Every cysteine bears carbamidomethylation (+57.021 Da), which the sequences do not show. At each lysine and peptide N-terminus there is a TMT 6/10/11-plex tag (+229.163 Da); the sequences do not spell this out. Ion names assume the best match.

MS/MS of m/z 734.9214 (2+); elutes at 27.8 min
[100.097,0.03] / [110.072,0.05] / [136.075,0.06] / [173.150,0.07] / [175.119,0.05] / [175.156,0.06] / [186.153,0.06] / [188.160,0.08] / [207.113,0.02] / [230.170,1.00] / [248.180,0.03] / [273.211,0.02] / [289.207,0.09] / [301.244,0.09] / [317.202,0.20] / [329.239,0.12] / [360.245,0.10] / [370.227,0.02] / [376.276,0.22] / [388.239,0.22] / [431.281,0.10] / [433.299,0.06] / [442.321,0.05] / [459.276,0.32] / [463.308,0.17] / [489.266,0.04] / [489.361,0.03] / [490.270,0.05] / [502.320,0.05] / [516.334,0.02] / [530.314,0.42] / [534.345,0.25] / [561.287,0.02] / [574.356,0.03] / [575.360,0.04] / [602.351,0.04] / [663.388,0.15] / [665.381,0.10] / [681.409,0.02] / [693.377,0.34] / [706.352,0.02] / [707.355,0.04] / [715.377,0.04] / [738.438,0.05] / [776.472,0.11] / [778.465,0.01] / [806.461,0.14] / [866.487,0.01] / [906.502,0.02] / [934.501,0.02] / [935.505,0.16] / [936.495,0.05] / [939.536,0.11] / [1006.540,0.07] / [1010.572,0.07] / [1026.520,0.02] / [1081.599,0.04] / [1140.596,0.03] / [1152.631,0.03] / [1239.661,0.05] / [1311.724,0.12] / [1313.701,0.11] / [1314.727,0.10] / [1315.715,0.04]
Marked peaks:
136.075 Y immonium
230.170 whole tag
289.207 a1
317.202 b1
360.245 a2
370.227 b2-H2O
376.276 y1
388.239 b2
431.281 a3
459.276 b3
463.308 y2
502.320 a4
516.334 y3-H2O
530.314 b4
534.345 y3
663.388 y4
665.381 a5
693.377 b5
776.472 y5
778.465 a6
806.461 b6
935.505 b7
939.536 y6
1006.540 b8
1010.572 y7
Rank 1: SAAAYLEASK
ID confidence: 99%
Mods: only the fixed ones
Elemental formula: C60[13C]8H111N13[15N]2O20
Share of listed intensity explained: 71%
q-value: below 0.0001
Protein: ATP synthase subunit d, mitochondrial (atp5pd, Q6PC77)
Position in protein: 100-109
Precursor neutral mass: 1467.828 Da
Stretches of unproven order: none

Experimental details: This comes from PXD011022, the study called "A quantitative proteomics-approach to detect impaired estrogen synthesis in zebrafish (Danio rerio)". The specimen is from Danio rerio. Sample details: material: testis; time: 21 days exposure. Enzyme: trypsin. Tandem mass spectra were obtained on Q Exactive.